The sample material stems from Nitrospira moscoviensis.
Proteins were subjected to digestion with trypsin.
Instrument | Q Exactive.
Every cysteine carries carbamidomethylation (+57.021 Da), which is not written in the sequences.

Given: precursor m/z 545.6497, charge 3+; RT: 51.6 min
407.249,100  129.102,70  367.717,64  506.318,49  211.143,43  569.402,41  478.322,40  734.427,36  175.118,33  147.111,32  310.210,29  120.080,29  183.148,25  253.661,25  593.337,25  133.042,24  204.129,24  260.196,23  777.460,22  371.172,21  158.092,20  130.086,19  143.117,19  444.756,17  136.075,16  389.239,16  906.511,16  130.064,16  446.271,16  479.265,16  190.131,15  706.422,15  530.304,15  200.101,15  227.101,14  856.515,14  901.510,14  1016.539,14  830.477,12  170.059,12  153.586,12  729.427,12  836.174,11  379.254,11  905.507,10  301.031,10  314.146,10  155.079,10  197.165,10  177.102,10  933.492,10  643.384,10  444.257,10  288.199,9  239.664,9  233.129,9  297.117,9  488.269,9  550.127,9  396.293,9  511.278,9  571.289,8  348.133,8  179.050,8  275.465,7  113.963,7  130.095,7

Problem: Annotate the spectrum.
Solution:
147.111  y1
260.196  y2
569.402  y5
729.427  y6
830.477  y7
901.510  y8
1016.539  y9
407.249  b3
204.129  b3++
506.318  b4
253.661  b4++
734.427  b6
367.717  b6++
906.511  b8
129.102  y1-H2O
130.086  y1-NH3
389.239  b3-H2O
444.756  b8-H2O++
379.254  a3
478.322  a4
183.148  int(PL-CO)
211.143  int(PL)
310.210  int(PLV)
371.172  int(CPL)
133.042  Imm-C(cam)

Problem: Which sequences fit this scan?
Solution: RLHVIDATCPLVIK (prob. 0.99)

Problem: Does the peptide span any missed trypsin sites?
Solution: Missed cleavages: 1; C-terminal to R1.

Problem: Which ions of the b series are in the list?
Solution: b3, b4, b6 and b8.

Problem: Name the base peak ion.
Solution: The signal at m/z 407.249 is annotated b3: the first 3 residues (RLH), charge 1+.